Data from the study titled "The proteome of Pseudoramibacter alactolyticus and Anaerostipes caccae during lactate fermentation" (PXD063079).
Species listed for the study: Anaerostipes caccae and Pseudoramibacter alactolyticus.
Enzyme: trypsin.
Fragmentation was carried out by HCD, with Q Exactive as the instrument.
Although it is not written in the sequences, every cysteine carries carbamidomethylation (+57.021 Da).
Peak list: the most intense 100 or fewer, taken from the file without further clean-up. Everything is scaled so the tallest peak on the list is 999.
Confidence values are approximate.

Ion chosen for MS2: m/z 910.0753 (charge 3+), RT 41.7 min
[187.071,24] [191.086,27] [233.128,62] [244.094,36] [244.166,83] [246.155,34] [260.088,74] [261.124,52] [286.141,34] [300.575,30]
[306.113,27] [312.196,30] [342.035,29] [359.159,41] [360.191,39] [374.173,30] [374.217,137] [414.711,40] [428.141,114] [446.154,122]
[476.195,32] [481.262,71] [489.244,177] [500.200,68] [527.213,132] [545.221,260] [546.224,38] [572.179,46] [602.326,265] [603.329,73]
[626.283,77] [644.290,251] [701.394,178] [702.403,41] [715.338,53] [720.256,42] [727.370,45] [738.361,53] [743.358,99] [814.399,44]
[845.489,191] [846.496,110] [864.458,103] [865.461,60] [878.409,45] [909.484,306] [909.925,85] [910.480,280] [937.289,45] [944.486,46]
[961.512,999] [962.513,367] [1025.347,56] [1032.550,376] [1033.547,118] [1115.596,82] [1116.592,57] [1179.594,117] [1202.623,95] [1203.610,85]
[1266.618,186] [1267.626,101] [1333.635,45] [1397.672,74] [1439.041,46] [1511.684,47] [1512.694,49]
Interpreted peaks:
246.155	y2 +AR
374.217	y3 +Q
489.244	y4 +D
602.326	y5 +L
701.394	y6 +V
864.458	y7 +Y
961.512	y8 +P
481.262	y8^2
1032.550	y9 +A
1179.594	y10 +M[+15.9949]
1266.618	y11 +S
1397.672	y12 +M
1511.684	y13 +N
260.088	b3 +SGD
446.154	b5 +AD
545.221	b6 +V
644.290	b7 +V
743.358	b8 +V
814.399	b9 +A
944.486	y8-NH3
1202.623	y11-CH4SO
428.141	b5-H2O
527.213	b6-H2O
626.283	b7-H2O
187.071	int(DA)
233.128	int(PY-CO)
244.094	int(EN)
261.124	int(PY)
286.141	int(ADV)
306.113	int(SM[+15.9949]A)
360.191	int(PYV)
546.224	b6 iso1
603.329	y5 iso1
702.403	y6 iso1
865.461	y7 iso1
962.513	y8 iso1
1033.547	y9 iso1
1267.626	y11 iso1
1512.694	y13 iso1
Matches: {"SGDADVVVAGGCENMSM[+15.9949]APYVLDQAR": 0.99}
Molecular formula: C111H178N32O42S3
Monoisotopic mass: 2727.1939 Da
Share of listed intensity explained: 71%
Cleavages seen: 18 of 25
Organism: Anaerostipes caccae
Observed mass: 2727.204 Da